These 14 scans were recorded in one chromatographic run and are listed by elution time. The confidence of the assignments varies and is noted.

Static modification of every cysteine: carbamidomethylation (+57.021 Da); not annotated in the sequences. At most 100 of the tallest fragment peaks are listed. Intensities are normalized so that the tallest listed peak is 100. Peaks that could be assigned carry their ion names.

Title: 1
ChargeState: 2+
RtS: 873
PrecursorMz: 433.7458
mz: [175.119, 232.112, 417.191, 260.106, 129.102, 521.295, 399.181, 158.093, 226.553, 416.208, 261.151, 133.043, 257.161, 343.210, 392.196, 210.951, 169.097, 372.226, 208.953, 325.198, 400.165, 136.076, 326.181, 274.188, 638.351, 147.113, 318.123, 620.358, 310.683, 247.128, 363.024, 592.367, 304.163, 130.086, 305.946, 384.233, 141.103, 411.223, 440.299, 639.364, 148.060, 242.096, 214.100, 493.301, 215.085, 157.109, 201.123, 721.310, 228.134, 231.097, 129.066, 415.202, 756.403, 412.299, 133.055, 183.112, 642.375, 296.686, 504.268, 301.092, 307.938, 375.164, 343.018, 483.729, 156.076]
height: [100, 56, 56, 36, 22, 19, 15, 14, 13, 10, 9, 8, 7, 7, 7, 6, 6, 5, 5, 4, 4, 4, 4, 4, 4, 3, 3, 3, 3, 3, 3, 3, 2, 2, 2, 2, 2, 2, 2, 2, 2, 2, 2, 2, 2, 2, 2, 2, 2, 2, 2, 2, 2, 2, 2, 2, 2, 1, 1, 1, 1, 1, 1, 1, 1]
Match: unidentified
Measured neutral mass: 865.477 Da

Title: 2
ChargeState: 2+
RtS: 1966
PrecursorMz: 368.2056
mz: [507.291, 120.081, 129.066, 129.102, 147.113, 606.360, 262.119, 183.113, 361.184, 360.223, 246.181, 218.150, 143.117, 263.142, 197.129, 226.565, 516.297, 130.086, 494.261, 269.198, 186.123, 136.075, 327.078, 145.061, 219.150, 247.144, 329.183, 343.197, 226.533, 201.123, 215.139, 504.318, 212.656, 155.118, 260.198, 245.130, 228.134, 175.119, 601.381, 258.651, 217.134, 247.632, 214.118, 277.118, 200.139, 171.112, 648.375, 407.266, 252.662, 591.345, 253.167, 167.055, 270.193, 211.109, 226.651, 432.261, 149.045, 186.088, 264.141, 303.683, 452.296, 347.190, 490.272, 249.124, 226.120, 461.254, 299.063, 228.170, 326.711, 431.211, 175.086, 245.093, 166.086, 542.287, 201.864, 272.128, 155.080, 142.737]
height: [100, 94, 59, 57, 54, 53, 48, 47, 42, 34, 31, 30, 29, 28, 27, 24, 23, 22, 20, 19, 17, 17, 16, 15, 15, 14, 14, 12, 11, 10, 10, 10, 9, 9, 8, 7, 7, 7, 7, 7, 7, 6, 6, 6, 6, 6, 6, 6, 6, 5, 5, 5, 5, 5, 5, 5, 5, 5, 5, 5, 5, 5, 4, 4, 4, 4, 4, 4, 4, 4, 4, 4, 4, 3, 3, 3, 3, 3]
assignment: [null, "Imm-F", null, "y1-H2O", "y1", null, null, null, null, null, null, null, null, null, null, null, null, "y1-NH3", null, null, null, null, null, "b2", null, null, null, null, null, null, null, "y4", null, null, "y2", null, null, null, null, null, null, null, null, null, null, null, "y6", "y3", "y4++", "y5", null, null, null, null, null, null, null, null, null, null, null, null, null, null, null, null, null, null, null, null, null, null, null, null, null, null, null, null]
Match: SGSPFLK, 90%
Bond coverage: 6 of 6
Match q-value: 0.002
Measured neutral mass: 734.397 Da

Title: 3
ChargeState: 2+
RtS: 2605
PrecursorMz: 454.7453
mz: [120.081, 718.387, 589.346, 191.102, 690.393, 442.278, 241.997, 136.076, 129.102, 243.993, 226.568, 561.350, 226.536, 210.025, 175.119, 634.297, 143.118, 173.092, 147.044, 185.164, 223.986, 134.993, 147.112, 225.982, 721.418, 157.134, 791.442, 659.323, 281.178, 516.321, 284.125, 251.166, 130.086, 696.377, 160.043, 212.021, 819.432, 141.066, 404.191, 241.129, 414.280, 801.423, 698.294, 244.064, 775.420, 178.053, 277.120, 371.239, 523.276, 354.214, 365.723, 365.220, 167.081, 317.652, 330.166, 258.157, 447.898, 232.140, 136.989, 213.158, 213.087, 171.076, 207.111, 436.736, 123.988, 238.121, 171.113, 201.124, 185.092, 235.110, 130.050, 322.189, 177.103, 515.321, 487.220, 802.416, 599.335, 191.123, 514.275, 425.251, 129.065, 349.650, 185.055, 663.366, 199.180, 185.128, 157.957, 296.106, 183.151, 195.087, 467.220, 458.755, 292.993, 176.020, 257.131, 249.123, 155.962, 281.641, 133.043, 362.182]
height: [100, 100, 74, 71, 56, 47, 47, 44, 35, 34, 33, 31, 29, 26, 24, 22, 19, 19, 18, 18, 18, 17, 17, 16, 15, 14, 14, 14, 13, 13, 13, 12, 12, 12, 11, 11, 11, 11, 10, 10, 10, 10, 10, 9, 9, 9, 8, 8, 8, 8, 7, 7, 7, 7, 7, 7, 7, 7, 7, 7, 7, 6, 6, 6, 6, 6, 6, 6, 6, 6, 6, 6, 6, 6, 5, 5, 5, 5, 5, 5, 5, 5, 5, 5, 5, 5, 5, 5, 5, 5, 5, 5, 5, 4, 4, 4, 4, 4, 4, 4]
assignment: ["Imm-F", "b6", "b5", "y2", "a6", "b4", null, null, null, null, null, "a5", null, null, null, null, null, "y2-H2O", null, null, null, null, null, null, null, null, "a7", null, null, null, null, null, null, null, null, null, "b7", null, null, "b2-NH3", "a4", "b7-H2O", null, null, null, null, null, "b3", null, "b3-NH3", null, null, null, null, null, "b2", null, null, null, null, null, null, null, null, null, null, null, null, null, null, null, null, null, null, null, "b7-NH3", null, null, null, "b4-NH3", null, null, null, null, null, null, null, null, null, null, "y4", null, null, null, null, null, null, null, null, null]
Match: TRLAFETA, 98%
Bond coverage: 6 of 7
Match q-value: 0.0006
Measured neutral mass: 907.476 Da

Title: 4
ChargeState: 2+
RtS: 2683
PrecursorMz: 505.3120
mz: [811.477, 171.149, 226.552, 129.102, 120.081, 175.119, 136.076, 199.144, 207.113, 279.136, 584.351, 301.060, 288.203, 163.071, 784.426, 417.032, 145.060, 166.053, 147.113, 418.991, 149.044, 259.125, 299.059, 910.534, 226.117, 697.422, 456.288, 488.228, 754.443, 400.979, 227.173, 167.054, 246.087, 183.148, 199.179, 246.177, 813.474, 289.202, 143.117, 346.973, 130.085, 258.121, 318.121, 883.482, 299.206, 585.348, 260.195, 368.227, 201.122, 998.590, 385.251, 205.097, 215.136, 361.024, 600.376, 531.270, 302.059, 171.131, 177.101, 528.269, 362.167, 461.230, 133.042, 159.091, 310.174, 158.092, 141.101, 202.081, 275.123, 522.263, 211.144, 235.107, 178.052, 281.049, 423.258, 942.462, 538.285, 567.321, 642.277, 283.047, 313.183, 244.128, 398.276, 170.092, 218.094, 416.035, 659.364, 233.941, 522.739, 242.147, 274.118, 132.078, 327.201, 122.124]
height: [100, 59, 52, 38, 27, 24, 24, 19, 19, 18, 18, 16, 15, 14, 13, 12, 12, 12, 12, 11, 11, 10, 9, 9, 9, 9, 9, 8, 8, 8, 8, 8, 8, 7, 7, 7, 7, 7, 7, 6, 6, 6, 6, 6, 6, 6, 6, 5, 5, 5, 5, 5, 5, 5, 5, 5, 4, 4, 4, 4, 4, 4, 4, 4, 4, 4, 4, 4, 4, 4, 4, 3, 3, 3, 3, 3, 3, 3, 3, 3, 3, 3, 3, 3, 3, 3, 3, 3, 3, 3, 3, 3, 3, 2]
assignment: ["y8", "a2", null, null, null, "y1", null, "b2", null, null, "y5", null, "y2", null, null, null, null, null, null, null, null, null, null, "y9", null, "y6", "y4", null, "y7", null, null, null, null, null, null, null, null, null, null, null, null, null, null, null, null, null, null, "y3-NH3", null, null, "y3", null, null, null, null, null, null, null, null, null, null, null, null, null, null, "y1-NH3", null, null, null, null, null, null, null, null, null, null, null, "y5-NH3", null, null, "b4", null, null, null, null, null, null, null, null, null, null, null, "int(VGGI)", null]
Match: VVGGIQAPIR, 99%
Bond coverage: 9 of 9
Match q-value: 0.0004
Measured neutral mass: 1008.609 Da

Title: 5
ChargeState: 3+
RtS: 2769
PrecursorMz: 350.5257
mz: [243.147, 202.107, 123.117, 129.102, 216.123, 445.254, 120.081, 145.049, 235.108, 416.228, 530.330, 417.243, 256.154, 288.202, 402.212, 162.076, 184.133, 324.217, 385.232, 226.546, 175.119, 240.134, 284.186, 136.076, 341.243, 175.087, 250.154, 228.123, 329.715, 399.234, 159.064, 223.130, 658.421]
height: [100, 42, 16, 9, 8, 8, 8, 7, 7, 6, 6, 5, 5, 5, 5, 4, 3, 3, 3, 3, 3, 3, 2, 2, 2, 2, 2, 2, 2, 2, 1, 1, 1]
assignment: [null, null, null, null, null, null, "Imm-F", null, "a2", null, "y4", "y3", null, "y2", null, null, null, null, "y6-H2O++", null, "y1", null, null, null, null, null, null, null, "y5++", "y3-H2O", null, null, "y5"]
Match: DFEKIEIR, 90%
Bond coverage: 5 of 7
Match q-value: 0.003
Measured neutral mass: 1048.555 Da

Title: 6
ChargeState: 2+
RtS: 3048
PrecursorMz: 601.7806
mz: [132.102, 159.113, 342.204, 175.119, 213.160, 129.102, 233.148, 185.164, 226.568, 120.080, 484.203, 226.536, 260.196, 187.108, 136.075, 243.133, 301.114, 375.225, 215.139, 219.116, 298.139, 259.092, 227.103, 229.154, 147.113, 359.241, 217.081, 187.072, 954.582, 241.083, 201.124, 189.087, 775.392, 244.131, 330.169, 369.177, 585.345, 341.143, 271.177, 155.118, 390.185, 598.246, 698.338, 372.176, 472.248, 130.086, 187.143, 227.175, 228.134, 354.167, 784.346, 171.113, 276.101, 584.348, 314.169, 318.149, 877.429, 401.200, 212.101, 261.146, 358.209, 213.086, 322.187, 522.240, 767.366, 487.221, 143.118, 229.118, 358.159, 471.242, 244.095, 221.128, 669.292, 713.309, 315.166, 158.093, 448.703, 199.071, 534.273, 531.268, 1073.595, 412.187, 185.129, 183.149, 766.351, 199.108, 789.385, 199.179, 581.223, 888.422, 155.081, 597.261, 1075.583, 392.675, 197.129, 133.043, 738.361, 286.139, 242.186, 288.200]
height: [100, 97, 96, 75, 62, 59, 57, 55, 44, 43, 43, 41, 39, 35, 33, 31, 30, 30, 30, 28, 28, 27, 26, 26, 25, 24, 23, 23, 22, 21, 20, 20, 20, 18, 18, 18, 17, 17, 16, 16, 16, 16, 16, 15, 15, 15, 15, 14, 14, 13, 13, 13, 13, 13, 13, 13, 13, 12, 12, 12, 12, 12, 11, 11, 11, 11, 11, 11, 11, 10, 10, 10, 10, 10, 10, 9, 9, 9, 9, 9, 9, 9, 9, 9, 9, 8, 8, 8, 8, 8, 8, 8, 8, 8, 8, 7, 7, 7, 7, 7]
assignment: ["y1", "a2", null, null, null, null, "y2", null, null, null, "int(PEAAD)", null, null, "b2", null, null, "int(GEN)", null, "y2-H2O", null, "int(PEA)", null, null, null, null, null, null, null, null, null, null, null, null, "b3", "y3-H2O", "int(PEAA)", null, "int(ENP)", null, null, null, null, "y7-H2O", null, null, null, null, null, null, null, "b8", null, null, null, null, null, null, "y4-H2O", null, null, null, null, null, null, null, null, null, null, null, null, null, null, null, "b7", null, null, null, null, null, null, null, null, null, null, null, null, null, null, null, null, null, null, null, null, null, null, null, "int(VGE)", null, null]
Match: SVGENPEAADTL, 99%
Bond coverage: 6 of 11
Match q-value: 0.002
Measured neutral mass: 1201.547 Da

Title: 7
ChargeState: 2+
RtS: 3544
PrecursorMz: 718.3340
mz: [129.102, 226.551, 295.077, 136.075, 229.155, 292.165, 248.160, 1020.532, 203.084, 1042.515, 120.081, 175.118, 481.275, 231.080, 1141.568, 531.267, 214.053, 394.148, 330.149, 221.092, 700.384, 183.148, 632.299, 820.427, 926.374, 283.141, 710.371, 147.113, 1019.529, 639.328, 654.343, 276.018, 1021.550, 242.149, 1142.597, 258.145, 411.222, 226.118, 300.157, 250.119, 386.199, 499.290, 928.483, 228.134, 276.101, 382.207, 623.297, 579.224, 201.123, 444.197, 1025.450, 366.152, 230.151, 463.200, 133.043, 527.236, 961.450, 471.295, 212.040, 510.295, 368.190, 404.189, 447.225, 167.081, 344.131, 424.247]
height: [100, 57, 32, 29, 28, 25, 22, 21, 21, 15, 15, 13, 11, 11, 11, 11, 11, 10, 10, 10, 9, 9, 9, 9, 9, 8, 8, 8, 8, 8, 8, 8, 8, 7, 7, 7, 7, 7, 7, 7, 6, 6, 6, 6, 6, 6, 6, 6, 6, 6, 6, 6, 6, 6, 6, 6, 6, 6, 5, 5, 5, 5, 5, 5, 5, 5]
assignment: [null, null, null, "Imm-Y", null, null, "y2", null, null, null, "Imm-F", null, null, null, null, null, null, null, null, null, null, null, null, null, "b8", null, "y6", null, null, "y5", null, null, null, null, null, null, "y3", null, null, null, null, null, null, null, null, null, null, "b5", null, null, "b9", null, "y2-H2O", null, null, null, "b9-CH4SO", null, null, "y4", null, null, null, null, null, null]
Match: M(ox)MVNSFAEVYKT, 55% or MM(ox)VNSFAEVYKT, 25%
Measured neutral mass: 1434.653 Da

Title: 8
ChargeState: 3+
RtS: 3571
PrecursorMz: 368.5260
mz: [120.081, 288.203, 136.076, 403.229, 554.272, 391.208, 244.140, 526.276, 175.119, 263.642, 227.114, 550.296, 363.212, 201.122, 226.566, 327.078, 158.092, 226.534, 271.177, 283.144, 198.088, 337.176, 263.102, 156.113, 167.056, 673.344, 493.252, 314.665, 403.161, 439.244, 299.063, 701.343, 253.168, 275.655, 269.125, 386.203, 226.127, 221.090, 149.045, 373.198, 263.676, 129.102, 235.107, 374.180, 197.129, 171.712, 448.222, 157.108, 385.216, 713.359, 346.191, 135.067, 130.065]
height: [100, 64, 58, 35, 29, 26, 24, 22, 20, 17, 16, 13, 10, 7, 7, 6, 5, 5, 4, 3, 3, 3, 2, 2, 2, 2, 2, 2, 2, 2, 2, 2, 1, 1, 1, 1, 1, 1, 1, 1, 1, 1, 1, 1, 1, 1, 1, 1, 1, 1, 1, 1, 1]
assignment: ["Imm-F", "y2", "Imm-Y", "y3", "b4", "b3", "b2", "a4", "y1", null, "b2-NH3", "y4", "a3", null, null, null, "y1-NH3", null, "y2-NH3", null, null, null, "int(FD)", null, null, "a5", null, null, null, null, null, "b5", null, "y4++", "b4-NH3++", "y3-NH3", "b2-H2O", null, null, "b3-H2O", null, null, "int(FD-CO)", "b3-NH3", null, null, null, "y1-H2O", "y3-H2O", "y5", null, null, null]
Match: SRFYFDLR, 99%
Bond coverage: 6 of 7
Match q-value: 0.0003
Measured neutral mass: 1102.556 Da

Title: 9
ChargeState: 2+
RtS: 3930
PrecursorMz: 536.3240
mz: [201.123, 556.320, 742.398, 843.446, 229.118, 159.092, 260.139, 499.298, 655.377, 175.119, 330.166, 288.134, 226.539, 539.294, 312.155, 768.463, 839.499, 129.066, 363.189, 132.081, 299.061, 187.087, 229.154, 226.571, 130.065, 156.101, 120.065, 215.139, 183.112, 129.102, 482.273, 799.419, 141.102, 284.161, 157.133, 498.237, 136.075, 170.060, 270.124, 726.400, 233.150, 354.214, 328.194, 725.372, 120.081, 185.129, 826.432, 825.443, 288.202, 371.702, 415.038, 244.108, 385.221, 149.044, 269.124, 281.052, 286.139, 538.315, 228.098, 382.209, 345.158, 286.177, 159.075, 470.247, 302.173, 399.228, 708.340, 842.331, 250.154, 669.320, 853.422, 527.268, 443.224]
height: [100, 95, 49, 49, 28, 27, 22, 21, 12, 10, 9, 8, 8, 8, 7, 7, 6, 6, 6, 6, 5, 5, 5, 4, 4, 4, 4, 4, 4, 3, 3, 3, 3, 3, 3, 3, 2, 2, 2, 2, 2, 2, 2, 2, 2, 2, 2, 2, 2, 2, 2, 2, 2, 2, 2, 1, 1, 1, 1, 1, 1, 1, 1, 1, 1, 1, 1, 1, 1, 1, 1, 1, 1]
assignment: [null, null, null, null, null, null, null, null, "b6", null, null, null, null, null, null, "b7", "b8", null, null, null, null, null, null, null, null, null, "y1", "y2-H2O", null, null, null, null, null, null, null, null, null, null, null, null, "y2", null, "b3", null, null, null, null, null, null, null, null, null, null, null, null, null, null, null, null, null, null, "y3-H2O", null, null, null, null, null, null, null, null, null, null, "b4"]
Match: KQADIVIALT, 90%
Bond coverage: 6 of 9
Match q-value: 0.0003
Measured neutral mass: 1070.633 Da

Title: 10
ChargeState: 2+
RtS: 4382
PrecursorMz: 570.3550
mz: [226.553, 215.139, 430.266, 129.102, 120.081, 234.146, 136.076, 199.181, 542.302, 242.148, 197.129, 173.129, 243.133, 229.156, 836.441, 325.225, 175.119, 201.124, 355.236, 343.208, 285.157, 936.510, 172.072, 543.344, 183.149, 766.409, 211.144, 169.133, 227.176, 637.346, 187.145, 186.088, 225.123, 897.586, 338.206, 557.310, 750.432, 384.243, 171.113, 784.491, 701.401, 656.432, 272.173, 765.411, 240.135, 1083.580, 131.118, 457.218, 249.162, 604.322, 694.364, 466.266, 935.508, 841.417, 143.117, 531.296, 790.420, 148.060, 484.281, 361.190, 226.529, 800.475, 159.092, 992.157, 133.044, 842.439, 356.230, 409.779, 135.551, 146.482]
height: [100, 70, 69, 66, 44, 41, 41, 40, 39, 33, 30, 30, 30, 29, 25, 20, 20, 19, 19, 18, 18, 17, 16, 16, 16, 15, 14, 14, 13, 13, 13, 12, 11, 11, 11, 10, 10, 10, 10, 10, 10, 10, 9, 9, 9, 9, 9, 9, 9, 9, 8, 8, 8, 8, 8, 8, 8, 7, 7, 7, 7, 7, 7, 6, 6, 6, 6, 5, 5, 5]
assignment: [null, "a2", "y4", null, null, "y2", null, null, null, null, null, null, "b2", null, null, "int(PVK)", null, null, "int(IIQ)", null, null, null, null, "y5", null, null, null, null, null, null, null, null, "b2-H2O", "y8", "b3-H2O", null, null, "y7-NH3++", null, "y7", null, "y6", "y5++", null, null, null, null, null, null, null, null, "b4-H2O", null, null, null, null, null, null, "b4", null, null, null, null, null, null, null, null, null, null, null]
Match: EIIQIIPVKS, 99%
Bond coverage: 6 of 9
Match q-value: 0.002
Measured neutral mass: 1138.695 Da

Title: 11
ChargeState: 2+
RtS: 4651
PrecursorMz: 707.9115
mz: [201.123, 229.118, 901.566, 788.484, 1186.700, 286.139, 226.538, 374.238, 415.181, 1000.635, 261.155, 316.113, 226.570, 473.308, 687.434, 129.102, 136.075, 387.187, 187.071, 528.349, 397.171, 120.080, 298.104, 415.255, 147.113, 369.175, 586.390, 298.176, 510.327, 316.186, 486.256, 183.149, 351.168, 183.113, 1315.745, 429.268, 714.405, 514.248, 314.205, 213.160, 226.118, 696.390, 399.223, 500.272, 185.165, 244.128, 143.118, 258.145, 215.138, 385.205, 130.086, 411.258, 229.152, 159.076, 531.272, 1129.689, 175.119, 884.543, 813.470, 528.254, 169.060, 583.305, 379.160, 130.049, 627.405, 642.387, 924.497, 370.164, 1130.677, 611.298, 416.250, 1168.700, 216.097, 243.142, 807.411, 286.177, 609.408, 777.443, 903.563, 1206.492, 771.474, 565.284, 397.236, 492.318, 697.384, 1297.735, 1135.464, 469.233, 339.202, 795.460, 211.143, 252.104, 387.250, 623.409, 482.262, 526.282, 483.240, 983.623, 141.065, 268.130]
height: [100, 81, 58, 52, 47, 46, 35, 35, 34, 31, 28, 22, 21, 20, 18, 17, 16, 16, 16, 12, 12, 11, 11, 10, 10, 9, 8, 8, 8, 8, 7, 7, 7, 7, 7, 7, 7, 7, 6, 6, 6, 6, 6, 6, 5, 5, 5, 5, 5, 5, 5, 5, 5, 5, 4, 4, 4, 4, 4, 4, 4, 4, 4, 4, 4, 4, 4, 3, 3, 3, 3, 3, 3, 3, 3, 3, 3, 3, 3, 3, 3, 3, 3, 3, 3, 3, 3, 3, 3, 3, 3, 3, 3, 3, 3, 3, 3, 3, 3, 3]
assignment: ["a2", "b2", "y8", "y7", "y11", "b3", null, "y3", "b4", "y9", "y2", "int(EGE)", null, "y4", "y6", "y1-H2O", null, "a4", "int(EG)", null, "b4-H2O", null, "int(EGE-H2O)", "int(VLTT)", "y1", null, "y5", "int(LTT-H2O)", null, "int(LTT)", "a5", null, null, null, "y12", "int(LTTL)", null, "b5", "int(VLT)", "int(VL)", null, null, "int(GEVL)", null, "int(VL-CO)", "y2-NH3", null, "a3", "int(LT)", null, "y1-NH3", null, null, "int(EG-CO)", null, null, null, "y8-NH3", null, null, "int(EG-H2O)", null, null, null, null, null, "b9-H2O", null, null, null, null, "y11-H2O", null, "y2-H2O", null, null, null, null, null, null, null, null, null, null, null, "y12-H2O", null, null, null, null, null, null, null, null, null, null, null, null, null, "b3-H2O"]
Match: VEGEVLTTLVLNK, 99%
Bond coverage: 12 of 12
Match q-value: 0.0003
Measured neutral mass: 1413.808 Da

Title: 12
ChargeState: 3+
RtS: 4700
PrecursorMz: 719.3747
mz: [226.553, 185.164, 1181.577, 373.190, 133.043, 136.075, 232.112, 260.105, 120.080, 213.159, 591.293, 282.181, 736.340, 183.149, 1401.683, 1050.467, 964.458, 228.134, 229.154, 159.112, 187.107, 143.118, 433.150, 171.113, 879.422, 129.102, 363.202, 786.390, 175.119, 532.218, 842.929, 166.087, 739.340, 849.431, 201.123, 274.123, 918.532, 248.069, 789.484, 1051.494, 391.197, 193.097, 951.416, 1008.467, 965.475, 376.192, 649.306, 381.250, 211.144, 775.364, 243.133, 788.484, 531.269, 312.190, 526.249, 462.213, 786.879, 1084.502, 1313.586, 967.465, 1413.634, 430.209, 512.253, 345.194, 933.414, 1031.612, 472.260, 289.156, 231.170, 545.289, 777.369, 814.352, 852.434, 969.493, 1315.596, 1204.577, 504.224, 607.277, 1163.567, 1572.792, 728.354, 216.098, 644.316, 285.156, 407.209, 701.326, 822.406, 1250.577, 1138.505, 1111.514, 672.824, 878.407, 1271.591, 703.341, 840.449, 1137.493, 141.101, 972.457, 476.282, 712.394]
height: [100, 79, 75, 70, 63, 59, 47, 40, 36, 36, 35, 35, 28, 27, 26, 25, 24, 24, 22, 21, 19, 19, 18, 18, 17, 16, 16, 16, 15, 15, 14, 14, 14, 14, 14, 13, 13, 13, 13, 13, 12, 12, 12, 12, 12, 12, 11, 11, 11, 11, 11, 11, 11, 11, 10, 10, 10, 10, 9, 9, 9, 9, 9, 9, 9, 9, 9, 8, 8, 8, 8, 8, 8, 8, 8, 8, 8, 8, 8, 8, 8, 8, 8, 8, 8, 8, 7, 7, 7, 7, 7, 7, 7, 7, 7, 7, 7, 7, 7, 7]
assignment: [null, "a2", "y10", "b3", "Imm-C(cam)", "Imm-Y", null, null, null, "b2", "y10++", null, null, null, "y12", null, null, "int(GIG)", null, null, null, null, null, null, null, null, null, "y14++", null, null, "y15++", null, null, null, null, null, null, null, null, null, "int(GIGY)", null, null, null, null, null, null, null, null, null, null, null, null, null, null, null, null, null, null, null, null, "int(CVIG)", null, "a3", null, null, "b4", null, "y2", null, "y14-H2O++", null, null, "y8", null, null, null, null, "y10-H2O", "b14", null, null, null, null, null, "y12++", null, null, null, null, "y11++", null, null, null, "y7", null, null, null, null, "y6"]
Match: VLCVIGIGYPDEQKDTHVL, 99%
Bond coverage: 12 of 18
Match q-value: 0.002
Measured neutral mass: 2155.102 Da

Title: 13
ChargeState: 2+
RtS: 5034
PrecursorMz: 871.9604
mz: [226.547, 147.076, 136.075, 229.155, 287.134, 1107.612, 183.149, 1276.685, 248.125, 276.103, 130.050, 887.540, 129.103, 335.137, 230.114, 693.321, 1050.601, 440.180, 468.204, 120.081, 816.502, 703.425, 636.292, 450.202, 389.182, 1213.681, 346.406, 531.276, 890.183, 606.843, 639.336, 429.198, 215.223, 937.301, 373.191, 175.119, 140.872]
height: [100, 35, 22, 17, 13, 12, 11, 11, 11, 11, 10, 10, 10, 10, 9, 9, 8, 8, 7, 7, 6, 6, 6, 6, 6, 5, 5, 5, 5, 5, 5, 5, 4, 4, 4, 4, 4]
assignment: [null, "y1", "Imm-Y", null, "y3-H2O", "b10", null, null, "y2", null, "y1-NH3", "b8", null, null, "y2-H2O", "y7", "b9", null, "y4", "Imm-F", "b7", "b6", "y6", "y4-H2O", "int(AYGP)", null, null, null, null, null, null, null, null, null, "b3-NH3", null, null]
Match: KFNITVLAYGPAYGTQ, 99%
Bond coverage: 8 of 15
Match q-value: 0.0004
Measured neutral mass: 1741.906 Da

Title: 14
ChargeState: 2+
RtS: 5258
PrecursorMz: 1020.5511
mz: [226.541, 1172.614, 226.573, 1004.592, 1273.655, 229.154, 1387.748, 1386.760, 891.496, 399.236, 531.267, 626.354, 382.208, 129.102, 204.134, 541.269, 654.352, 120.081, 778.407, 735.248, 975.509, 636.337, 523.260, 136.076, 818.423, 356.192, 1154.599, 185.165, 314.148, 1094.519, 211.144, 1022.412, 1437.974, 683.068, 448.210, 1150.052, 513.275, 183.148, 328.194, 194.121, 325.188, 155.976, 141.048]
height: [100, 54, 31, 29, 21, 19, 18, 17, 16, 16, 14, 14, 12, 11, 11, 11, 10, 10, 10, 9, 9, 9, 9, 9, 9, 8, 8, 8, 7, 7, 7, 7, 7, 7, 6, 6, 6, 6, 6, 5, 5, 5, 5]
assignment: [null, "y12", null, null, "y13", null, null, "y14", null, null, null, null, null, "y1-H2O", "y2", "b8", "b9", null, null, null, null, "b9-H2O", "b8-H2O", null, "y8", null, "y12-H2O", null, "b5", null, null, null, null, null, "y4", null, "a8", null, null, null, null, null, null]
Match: AGGAGLGGILTPTGVGTIVEN(deam)GK, 85%
Bond coverage: 8 of 22
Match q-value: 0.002
Measured neutral mass: 2039.088 Da

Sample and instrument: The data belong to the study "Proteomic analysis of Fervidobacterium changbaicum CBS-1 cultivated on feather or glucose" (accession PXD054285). The material is from Fervidobacterium changbaicum. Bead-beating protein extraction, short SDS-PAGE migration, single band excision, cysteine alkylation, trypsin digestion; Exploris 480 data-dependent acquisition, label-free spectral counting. Enzymatic digestion was performed using trypsin. Instrument used: Orbitrap Exploris 480.